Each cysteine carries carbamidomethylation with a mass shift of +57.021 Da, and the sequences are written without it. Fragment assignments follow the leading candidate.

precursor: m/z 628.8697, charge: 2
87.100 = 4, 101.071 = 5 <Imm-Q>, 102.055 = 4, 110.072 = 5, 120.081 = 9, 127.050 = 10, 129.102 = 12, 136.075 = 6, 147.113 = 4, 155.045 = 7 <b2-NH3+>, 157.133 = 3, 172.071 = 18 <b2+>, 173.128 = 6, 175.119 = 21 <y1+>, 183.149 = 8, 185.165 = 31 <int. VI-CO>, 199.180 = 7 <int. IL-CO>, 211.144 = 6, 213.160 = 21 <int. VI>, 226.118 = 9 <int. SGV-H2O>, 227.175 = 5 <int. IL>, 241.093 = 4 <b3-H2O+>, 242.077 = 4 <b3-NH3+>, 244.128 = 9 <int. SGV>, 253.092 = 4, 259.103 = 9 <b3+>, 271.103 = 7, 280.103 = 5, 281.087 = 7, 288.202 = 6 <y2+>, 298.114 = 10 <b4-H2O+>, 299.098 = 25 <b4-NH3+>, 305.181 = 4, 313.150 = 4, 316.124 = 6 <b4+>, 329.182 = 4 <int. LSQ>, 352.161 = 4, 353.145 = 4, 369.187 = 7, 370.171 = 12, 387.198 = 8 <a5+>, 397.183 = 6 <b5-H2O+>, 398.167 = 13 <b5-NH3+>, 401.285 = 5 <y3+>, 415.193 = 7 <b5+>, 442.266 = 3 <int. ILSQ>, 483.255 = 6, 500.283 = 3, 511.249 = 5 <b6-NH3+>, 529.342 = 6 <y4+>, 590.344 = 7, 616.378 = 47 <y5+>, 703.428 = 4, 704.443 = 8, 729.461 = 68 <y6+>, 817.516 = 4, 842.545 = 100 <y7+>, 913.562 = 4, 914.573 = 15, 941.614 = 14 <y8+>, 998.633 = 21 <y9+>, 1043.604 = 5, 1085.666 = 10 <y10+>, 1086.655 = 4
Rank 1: GNSGVILSQILR 99%
PTMs: none | Monoisotopic mass: 1255.7248 Da | Precursor mass error: +0.0 ppm | Matched intensity: 72% | Bond coverage: 10 of 11 | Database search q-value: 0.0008 | Organism: Pseudoramibacter alactolyticus

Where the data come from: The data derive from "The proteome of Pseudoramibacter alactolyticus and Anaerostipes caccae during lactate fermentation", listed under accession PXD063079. The study covers Anaerostipes caccae and Pseudoramibacter alactolyticus. Sample details: material: cells; time: mid-exponential phase. Proteolysis was carried out with trypsin. Mass spectrometer: Q Exactive. Fragmentation method: HCD.